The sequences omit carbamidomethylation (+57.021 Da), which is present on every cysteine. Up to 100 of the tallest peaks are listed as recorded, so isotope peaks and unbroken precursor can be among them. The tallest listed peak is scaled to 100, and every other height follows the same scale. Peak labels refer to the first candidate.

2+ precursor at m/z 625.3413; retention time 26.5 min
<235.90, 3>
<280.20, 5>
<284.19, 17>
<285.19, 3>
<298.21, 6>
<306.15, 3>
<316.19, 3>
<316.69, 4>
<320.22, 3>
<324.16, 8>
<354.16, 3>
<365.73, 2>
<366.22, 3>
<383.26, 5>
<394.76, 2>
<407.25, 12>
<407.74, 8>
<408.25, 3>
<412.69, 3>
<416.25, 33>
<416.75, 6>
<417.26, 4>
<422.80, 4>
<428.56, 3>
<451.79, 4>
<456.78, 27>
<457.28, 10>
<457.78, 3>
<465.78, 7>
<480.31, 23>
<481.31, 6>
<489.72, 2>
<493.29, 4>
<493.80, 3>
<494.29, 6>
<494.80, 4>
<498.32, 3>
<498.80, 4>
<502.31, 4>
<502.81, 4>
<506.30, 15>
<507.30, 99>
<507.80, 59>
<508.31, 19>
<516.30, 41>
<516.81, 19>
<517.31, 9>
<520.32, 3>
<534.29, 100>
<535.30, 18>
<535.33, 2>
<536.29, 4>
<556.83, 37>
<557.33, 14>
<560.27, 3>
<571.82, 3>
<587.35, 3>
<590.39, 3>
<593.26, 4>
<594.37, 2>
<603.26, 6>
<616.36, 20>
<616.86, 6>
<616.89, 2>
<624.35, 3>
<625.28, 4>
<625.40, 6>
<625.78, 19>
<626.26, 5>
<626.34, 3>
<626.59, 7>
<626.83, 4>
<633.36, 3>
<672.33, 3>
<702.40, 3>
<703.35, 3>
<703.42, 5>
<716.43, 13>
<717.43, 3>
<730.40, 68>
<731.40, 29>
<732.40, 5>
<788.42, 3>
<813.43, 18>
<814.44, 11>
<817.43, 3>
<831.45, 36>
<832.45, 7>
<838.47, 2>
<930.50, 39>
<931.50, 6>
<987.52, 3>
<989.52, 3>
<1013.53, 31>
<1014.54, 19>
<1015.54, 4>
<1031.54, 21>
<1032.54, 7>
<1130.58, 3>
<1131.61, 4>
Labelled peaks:
320.22 → y3 +TVT
520.32 → y5 +TV
716.43 → y7 +PV
324.16 → b3 +HGE
534.29 → b5 +PI
730.40 → b7 +PV
831.45 → b8 +T
416.25 → b8(2+)
930.50 → b9 +V
1031.54 → b10 +T
1130.58 → b11 +V
502.31 → y5-18
306.15 → b3-18
813.43 → b8-18
1013.53 → b10-18
506.30 → a5
516.30 → b5-18 or b10(2+)
616.36 → precursor-18(2+)
535.30 → b5 13C
717.43 → y7 13C
731.40 → b7 13C
814.44 → b8-18 13C
832.45 → b8 13C
931.50 → b9 13C
1014.54 → b10-18 13C
1032.54 → b10 13C
Assignment: HGEPIPVTVTVT (prob. 99%)
PTMs: none | Formula: C56H92N14O18 | Monoisotopic mass: 1248.6714 Da | Cleavages seen: 7 of 11 | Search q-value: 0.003 | Cleavage: one end was not made by the enzyme

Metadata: Derived from Homo sapiens. The sample: material: neural retina; clinical group: healthy (no visual impairment). Enzyme: chymotrypsin. The instrument used was timsTOF Pro 2. Fragment masses are of low resolution, good to about 0.5 m/z.